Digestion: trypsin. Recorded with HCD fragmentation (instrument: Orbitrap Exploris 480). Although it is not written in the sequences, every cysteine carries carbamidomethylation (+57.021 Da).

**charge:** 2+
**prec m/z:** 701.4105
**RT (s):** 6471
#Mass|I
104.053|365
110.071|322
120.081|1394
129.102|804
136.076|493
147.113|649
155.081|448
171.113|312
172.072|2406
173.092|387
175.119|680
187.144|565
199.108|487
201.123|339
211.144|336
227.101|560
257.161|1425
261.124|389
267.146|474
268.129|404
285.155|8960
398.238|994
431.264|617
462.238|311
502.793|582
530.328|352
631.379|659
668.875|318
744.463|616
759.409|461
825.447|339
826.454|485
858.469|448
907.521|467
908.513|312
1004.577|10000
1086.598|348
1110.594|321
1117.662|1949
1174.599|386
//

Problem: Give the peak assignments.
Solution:
147.113 y1 +K
431.264 y5
530.328 y6 +V
631.379 y7 +T
744.463 y8 +L
907.521 y9 +Y
1004.577 y10 +P
502.793 y10^2
1117.662 y11 +L
172.072 b2 +NG
285.155 b3 +L
398.238 b4 +L
129.102 y1-H2O
267.146 b3-H2O
268.129 b3-NH3
257.161 a3
171.113 GL internal
201.123 TV internal
211.144 LP internal
261.124 PY internal
136.076 imm. Y

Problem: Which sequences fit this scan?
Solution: NGLLPYLTVGGAVK (near certain, 99%)